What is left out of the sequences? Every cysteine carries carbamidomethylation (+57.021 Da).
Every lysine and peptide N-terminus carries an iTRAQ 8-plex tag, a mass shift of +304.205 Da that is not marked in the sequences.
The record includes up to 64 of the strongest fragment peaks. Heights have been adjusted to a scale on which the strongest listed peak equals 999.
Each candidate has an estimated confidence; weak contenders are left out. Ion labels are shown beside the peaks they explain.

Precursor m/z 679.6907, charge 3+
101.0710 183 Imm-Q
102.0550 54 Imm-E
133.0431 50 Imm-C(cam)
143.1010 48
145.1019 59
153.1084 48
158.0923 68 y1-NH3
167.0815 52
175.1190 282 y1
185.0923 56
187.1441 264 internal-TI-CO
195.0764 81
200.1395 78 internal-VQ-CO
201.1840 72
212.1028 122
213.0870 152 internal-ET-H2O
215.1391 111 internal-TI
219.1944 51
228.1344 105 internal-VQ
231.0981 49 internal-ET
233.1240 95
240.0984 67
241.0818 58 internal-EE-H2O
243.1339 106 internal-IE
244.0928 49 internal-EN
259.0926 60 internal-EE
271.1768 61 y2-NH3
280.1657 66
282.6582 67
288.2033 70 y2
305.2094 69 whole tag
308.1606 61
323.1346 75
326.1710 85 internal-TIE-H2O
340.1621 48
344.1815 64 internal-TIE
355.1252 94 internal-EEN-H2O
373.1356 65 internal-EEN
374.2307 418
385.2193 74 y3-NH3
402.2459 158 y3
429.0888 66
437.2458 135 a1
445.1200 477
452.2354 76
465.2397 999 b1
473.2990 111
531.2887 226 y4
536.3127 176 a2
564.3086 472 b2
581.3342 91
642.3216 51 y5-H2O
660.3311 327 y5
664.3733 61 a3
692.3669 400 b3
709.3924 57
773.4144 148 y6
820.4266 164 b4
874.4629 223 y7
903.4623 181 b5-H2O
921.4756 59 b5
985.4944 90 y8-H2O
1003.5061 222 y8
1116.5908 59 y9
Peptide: CVQQTIETIEENIR [0.99]
PTMs: only the fixed ones | Theoretical neutral mass: 2036.0515 Da | Precursor error: -0.6 ppm | Bonds covered: 13 of 13 | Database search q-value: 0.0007 | Protein match: Endoplasmic reticulum aminopeptidase 1 (Erap1, Q9JJ22) | Position in protein: 896-909 | Measured neutral mass: 2036.050 Da | Residues whose order the peaks leave open: none

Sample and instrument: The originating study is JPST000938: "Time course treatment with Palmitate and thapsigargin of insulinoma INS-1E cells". The analysed material came from Rattus rattus. Sample details: material: INS-1E insulinoma cells; strain: INS-1E. The proteins underwent trypsin digestion. Spectra from LTQ Orbitrap Velos, fragmentation method HCD.